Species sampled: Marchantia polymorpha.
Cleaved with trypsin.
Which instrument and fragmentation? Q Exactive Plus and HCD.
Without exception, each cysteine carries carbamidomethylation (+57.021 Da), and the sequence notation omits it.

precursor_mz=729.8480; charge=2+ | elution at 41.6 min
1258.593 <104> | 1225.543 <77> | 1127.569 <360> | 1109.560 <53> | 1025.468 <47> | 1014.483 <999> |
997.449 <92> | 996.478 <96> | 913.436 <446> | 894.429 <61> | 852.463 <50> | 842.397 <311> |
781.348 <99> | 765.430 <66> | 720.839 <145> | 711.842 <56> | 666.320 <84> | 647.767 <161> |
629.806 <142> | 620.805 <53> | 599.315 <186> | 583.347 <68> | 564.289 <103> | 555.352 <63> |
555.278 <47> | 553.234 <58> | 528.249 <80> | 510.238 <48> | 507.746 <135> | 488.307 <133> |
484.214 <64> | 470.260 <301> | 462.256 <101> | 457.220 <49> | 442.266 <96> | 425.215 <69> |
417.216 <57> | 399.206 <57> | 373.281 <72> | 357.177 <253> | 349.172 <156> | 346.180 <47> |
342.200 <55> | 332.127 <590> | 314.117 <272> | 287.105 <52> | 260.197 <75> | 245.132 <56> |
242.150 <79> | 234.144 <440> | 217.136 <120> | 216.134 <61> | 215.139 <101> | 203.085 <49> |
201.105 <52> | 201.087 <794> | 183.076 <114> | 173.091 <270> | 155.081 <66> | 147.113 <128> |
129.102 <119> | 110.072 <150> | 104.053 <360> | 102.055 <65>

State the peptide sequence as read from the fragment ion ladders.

Taking the precursor at m/z 729.8480 with its charge of 2+, we get a neutral mass of 1457.681 Da.

Series: y; read from: C-terminus; start: water plus a proton (19.018):
y1 147.113: +128.095 = K
y2 234.144: +87.031 = S
y3 349.172: +115.028 = D
y4 462.256: +113.084 = L/I
y5 599.315: +137.059 = H
y7 842.397: +243.082 = a gap consistent with D + Q, or E + N, or G + W
y8 913.436: +71.039 = A
y9 1014.483: +101.047 = T
y10 1127.569: +113.086 = L/I
Between the last y ion and the whole peptide (MH+): 331.12 = residues left unassigned

From a start of one proton (1.007), the b ions read from the N-terminal end:
b2 201.087: +200.080 = a gap consistent with A + E
b3 332.127: +131.040 = M
b? 997.449: +665.322 = residues left unassigned
b? 1225.543: +228.094 = a gap consistent with D + L/I, or E + V, or M + P, or N + N
Interval from the last b ion to the full peptide (MH+ less H2O): 215.14 = a gap consistent with K + S

These steps get as far as <200.080>MLTA<243.082>HLDSK, leaving the gaps open. Leu and Ile weigh the same, so both are written L.

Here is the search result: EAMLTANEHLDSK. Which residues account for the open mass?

200.080 Da is EA, whose residues add up to 200.080.
243.082 Da is NE, whose residues add up to 243.086.
The whole peptide comes to 1457.682 Da, against 1457.681 measured.

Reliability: 0.99
Explained peaks: 1014.483 y9, 201.087 b2, 332.127 b3, 913.436 y8, 234.144 y2, 104.053 immonium M, 1127.569 y10, 842.397 y7, 314.117 b3-H2O, 173.091 a2, 599.315 y5, 349.172 y3, 110.072 immonium H, 720.839 precursor-H2O++, 629.806 y11++, 507.746 y9++, 147.113 y1, 217.136 int ML-CO, 129.102 y1-H2O, 183.076 b2-H2O, 564.289 y10++, 215.139 int LT, 462.256 y4, 996.478 y9-H2O, 997.449 b9, 528.249 b5-H2O, 1225.543 b11, 102.055 a1, 216.134 y2-H2O, 417.216 int AMLT, 245.132 int ML, 620.805 y11-H2O++, 1109.560 y10-H2O, 457.220 y8++, 203.085 int AM, 555.278 y10-H2O++, 346.180 int MLT